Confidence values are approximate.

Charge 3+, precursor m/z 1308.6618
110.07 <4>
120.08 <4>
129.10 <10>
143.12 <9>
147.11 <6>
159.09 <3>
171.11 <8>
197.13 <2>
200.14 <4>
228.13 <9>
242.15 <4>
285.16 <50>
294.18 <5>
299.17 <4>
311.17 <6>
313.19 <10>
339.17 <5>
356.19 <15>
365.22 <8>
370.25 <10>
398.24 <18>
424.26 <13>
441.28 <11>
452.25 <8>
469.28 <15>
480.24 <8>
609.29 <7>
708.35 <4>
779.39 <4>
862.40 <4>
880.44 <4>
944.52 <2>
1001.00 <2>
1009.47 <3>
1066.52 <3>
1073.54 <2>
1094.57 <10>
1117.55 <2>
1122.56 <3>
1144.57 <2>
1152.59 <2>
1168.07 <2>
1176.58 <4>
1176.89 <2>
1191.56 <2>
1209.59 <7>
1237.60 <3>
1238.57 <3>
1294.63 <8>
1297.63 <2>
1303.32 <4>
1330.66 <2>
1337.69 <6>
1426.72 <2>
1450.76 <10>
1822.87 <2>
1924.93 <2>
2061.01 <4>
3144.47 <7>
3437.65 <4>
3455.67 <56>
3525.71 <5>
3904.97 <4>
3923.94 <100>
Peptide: GINLAPSKYEAWFITTAHTEQDIKDTLTAVEDAFK, probability 99%
Elemental formula: C178H271N43O57 | Theoretical neutral mass: 3922.9629 Da | Cleavages seen: 21 of 34 | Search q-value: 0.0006 | Source protein: Glutamate-1-semialdehyde 2,1-aminomutase 2 (gsaB, P71084) | Position in protein: 391-425 | Organism: Bacillus subtilis | Observed mass: 3922.964 Da
Matched peaks:
110.07 imm. H
120.08 imm. F
129.10 y1-H2O+
143.12 a2+
147.11 y1+
159.09 imm. W
171.11 b2+
200.14 int. IN-CO
228.13 int. IN
285.16 b3+
294.18 y2+
299.17 int. NLA
313.19 int. PSK
365.22 y3+
370.25 a4+
398.24 b4+
441.28 a5+
452.25 b5-NH3+
469.28 b5+
480.24 y4+
609.29 y5+
708.35 y6+
779.39 y7+
880.44 y8+
944.52 b9+
1001.00 b18++
1066.52 y19++
1094.57 y10+
1209.59 y11+
1237.60 b22++
1297.63 y23++
1330.66 b12+
1337.69 y12+
1450.76 y13+
2061.01 y18+
3437.65 y30-H2O+
3455.67 y30+
3923.94 precursor+

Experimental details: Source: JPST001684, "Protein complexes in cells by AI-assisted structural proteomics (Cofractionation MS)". Biological source: Bacillus subtilis subsp. subtilis str. 168. The sample: strain: 168. The enzyme used for digestion was trypsin. Spectrometer: Q Exactive.